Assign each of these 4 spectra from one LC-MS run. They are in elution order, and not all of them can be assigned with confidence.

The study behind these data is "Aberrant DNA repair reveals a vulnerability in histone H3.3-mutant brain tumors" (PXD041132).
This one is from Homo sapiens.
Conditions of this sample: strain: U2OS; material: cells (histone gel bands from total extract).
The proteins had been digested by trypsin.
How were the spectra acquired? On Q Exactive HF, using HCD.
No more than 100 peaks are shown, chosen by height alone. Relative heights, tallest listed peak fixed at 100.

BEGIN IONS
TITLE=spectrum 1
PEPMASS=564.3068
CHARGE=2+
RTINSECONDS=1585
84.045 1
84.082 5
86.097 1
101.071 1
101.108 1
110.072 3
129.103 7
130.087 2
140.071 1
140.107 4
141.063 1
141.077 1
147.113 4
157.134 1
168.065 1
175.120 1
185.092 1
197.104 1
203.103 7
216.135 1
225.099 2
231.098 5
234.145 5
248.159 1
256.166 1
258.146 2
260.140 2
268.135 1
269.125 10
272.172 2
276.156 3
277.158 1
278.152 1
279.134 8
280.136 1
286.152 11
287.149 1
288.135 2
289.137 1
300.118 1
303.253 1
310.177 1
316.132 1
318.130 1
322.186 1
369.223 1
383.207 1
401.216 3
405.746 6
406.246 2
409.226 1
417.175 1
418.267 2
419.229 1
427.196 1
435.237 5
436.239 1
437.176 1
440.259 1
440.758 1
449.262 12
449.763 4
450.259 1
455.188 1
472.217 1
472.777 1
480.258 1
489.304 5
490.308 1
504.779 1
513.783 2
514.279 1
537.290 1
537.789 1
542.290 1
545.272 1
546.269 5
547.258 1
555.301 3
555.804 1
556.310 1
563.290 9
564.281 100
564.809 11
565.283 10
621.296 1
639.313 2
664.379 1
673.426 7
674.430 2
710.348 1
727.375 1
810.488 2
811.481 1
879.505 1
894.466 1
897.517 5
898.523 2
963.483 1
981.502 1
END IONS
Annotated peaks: 147.11 y1, 234.15 y2, 418.27 y3, 489.30 y4, 673.43 y5, 810.49 y6, 405.75 y6 2+, 897.52 y7, 449.26 y7 2+, 513.78 y8 2+, 231.10 b2, 318.13 b3, 455.19 b4, 639.31 b5, 710.35 b6, 894.47 b7, 981.50 b8, 129.10 y1-H2O, 130.09 y1-NH3, 216.14 y2-H2O, 879.51 y7-H2O, 440.26 y7-H2O 2+, 504.78 y8-H2O 2+, 300.12 b3-H2O, 437.18 b4-H2O, 621.30 b5-H2O, 963.48 b8-H2O, 203.10 a2, 427.20 a4, 555.30 precursor-H2O 2+, 197.10 internal SH-CO, 225.10 internal SH, 256.17 internal K[Propionyl]A, 322.19 internal HK[Propionyl], 480.26 internal SHK[Propionyl]A, 84.05 immonium E-H2O, 84.08 immonium K-NH3, 101.11 immonium K, 110.07 immonium H, 406.25 y6 2+ 13C, 440.76 y7-H2O 2+ 13C, 449.76 y7 2+ 13C, 490.31 y4 13C, 555.80 precursor-H2O 2+ 13C, 556.31 precursor-H2O 2+ 13C2, 674.43 y5 13C, 898.52 y7 13C
Match: TESHK[Propionyl]AK[Propionyl]SK
How sure: strong
Error: +0.7 ppm
Intensity explained: 35%
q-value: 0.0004
Protein match: Histone H2A type 2-C (H2AC20, Q16777)
Species: Homo sapiens
Precursor neutral mass: 1126.599 Da

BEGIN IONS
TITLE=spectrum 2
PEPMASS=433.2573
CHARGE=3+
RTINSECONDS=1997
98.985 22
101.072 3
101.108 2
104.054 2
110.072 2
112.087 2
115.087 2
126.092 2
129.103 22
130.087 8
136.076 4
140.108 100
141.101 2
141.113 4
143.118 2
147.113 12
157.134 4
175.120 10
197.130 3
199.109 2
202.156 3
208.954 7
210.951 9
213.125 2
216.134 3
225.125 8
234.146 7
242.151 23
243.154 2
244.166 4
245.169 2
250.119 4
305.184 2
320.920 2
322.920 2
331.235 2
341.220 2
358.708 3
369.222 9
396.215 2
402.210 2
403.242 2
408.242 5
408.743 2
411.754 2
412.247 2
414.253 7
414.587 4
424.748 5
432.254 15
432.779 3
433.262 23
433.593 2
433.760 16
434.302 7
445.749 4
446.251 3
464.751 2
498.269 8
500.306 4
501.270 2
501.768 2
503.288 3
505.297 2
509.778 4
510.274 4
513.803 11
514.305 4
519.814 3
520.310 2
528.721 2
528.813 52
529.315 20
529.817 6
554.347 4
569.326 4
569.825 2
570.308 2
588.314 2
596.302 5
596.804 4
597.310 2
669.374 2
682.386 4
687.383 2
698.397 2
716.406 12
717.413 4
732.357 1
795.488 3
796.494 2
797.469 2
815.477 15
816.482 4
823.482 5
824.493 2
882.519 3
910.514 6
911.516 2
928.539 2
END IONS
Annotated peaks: 147.11 y1, 234.15 y2, 305.18 y3, 503.29 y5, 716.41 y7, 358.71 y7 2+, 815.48 y8, 408.24 y8 2+, 500.31 y9 2+, 528.81 y10 2+, 414.25 y11 3+, 242.15 b2, 795.49 b7, 129.10 y1-H2O, 130.09 y1-NH3, 216.13 y2-H2O, 698.40 y7-H2O, 797.47 y8-H2O, 519.81 y10-H2O 2+, 225.13 b2-NH3, 433.26 precursor 3+, 341.22 internal GK[Propionyl]V, 101.11 immonium K, 112.09 immonium R-NH3, 243.15 b2 13C, 408.74 y8 2+ 13C, 414.59 y11 3+ 13C, 433.59 precursor 3+ 13C, 529.32 y10 2+ 13C, 529.82 y10 2+ 13C2, 717.41 y7 13C, 796.49 b7 13C, 816.48 y8 13C
Match: GK[Propionyl]GK[Propionyl]VGRPTASK
How sure: strong
Error: -1.0 ppm
Intensity explained: 42%
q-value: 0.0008
Protein match: Nuclear ubiquitous casein and cyclin-dependent kinase substrate 1 (NUCKS1, Q9H1E3)
Species: Homo sapiens
Precursor neutral mass: 1296.750 Da

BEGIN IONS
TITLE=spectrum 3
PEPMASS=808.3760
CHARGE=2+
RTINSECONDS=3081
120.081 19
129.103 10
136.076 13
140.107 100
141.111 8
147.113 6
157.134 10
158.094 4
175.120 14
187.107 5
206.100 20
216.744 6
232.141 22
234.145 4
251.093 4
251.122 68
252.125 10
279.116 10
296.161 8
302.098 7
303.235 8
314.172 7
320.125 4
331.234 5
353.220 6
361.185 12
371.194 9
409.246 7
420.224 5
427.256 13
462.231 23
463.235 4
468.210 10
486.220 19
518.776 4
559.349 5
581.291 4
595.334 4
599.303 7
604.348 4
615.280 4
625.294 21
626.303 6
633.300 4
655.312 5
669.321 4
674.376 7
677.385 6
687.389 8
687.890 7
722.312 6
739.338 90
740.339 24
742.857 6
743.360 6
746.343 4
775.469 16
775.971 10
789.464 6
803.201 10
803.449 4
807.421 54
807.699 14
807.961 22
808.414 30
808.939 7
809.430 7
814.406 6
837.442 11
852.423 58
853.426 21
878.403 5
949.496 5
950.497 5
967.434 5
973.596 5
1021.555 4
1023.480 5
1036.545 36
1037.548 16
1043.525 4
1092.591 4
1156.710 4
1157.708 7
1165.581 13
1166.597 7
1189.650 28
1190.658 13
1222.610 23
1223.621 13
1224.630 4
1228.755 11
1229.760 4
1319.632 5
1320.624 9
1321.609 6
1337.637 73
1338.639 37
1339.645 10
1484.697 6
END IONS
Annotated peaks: 175.12 y1, 232.14 y2, 361.19 y3, 462.23 y4, 625.29 y5, 739.34 y6, 852.42 y7, 1337.64 y11, 669.32 y11 2+, 1484.70 y12, 742.86 y12 2+, 279.12 b2, 158.09 y1-NH3, 722.31 y6-NH3, 1319.63 y11-H2O, 1320.62 y11-NH3, 746.34 b6-H2O, 251.12 a2, 120.08 immonium F, 136.08 immonium Y, 252.13 a2 13C, 463.24 y4 13C, 626.30 y5 13C, 740.34 y6 13C, 743.36 y12 2+ 13C, 853.43 y7 13C, 1338.64 y11 13C, 1339.65 y11 13C2
Match: MFNGEK[Carbamidomethyl]INYTEGR
How sure: very weak
Competing matches: MFNGE[Carbamidomethyl]KINYTEGR (very weak)
Positional isomers that this scan does not fully resolve.
Precursor neutral mass: 1614.737 Da

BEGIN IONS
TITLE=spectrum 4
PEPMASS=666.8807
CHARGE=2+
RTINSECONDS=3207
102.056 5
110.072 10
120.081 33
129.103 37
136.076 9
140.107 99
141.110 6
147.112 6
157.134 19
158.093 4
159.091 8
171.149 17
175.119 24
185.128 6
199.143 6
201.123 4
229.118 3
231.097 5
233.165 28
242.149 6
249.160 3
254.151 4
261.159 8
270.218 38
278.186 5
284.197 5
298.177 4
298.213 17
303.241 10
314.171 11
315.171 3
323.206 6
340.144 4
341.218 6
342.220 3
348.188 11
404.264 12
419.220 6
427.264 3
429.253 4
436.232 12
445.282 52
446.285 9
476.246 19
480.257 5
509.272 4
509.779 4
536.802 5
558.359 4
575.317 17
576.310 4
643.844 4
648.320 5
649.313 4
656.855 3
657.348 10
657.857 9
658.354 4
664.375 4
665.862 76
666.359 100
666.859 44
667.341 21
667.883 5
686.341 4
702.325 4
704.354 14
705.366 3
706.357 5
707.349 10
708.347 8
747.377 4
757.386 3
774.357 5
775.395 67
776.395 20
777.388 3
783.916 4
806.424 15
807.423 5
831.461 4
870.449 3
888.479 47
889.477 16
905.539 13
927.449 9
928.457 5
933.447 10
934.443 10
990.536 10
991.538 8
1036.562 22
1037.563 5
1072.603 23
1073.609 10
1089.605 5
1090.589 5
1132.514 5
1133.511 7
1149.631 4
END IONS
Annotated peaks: 147.11 y1, 348.19 y4, 419.22 y5, 476.25 y6, 575.32 y7, 704.35 y8, 775.40 y9, 888.48 y10, 1072.60 y11, 536.80 y11 2+, 261.16 b2, 445.28 b3, 558.36 b4, 429.25 b7 2+, 129.10 y1-H2O, 686.34 y8-H2O, 757.39 y9-H2O, 870.45 y10-H2O, 436.23 y10-NH3 2+, 427.26 b3-H2O, 233.17 a2, 314.17 internal IAE, 102.06 immonium E, 120.08 immonium F, 315.17 internal IAE 13C, 446.29 b3 13C, 776.40 y9 13C, 889.48 y10 13C, 1073.61 y11 13C
Match: FLK[Propionyl]IAEVGAGGSK
How sure: strong
Error: +1.5 ppm
Intensity explained: 37%
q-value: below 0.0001
Protein match: Transcriptional regulator protein Pur-beta (PURB, Q96QR8)
Species: Homo sapiens
Precursor neutral mass: 1331.747 Da